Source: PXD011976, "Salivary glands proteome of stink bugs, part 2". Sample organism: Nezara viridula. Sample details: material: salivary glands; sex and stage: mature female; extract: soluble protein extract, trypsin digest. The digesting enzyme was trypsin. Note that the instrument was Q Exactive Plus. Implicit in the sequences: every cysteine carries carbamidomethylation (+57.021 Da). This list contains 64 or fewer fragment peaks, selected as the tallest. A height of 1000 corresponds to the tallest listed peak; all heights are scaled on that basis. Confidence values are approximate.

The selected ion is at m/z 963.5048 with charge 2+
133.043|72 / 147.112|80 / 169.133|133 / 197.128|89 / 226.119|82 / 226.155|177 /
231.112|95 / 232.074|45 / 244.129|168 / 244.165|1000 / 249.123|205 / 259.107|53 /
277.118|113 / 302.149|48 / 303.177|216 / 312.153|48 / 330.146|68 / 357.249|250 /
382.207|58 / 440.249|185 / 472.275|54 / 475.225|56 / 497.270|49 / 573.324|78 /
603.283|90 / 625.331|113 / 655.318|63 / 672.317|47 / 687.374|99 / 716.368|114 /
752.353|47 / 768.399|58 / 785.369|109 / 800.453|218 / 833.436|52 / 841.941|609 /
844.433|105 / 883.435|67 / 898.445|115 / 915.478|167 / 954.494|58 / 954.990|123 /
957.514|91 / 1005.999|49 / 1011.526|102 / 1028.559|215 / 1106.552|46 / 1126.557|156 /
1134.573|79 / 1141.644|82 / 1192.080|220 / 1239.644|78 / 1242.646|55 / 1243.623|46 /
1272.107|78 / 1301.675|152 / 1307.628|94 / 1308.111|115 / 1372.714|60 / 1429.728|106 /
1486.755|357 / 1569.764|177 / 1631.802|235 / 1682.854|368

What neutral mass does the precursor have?
Neutral mass = 2 × (m/z − 1.00728) = 1924.995 Da.

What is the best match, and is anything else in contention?
1. KDPVGGACILDLNTDLPK 0.99

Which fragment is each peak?
133.04 = C(cam) immonium; 147.11 = y1; 169.13 = int. PV-CO; 197.13 = int. PV; 226.12 = b2-H2O; 226.16 = y2-H2O; 232.07 = int. AC; 244.13 = b2; 244.17 = y2; 312.15 = int. DPV; 357.25 = y3; 382.21 = int. PVGGA; 440.25 = b4; 472.28 = y4; 497.27 = b5; 573.32 = y5; 625.33 = b7; 687.37 = y6; 785.37 = b8; 800.45 = y7; 833.44 = y16-NH3++; 841.94 = y16++; 898.45 = b9; 915.48 = y8; 954.49 = parent-H2O++; 954.99 = parent-NH3++; 1011.53 = b10; 1028.56 = y9; 1126.56 = b11; 1141.64 = y10; 1239.64 = b12; 1301.68 = y11; 1372.71 = y12; 1429.73 = y13; 1486.76 = y14; 1569.76 = b15; 1682.85 = b16

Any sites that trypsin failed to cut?
The sequence shows 1: after K1.

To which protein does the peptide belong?
Uncharacterized protein (NEZAVI_LOCUS12840, A0A9P0HKR0), residues 24 to 41.